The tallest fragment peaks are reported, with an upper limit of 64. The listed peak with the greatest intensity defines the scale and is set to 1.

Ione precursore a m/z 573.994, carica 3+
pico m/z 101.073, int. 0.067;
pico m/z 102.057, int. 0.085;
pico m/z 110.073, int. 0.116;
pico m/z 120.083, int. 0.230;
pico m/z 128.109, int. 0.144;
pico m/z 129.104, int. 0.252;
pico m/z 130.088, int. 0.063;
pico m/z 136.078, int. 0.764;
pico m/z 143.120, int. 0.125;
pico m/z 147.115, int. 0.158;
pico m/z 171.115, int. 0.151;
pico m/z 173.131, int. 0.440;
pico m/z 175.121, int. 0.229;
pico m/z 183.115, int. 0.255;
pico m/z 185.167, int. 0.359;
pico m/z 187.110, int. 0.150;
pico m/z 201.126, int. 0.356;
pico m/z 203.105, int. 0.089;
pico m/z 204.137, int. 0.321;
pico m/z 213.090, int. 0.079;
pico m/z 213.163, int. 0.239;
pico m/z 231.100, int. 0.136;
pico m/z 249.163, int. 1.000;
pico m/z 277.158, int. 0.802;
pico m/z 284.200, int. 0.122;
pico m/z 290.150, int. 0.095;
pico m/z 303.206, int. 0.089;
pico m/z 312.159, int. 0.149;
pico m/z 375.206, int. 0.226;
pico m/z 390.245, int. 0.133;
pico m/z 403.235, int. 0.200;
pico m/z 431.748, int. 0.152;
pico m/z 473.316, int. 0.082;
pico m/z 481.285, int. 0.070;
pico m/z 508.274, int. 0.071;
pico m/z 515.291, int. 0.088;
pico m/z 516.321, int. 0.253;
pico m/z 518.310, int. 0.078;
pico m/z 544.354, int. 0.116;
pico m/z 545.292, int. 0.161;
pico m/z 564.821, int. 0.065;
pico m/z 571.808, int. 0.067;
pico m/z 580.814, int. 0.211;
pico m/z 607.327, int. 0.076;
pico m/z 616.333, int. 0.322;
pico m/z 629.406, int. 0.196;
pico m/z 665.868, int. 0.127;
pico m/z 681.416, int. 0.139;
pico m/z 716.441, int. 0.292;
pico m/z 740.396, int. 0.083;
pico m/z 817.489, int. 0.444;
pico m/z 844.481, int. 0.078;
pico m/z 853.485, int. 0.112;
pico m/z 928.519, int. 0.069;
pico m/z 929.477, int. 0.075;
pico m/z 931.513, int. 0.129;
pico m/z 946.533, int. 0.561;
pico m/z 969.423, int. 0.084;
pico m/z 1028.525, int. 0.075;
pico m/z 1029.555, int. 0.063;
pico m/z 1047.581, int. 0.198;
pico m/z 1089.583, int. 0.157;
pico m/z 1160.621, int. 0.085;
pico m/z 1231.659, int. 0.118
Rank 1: LYIVAAGTSYHAGLVGK (confidence 0.99)
PTMs: none
Calculated mass: 1718.9356 Da
Matched intensity: 54%
Bonds covered: 13 of 16
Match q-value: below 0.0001
Measured neutral mass: 1718.960 Da
Residues whose order the peaks leave open: L1-Y2, G7-T8, G13-L14
What each peak is:
m/z 249.16: a2
m/z 277.16: b2
m/z 136.08: Imm-Y
m/z 185.17: int. IV-CO
m/z 616.33: y13²⁺
m/z 204.14: y2
m/z 129.10: y1-H2O
m/z 213.16: int. IV
m/z 580.81: y12²⁺
m/z 545.29: y11²⁺
m/z 147.12: y1
m/z 1089.58: y11
m/z 171.12: int. VA
m/z 187.11: y2-NH3
m/z 681.42: y7
m/z 390.25: b3
m/z 931.51: y9
m/z 665.87: y14²⁺
m/z 143.12: int. VA-CO
m/z 284.20: int. IVA
m/z 1231.66: y13
m/z 544.35: y6
m/z 110.07: Imm-H
m/z 303.21: y3
m/z 1160.62: y12
m/z 473.32: y5
m/z 844.48: y8
m/z 607.33: y13-H2O²⁺
m/z 508.27: y10-NH3²⁺
m/z 571.81: y12-H2O²⁺
m/z 130.09: y1-NH3
Apparently also in the isolation window: VTETSLLLDR (2+), giving y1 175.12, b2 201.13, y2 290.15, y3 403.24, y4 516.32, y5 629.41, y6 716.44, y7 817.49, y8 946.53, y9 1047.58

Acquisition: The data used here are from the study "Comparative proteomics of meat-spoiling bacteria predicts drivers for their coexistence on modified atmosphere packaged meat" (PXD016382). Sample conditions: material: bacterial cells; medium: meat simulation medium; time: exponential growth phase. For digestion, trypsin was used. Data were collected with HCD fragmentation on Q Exactive HF-X.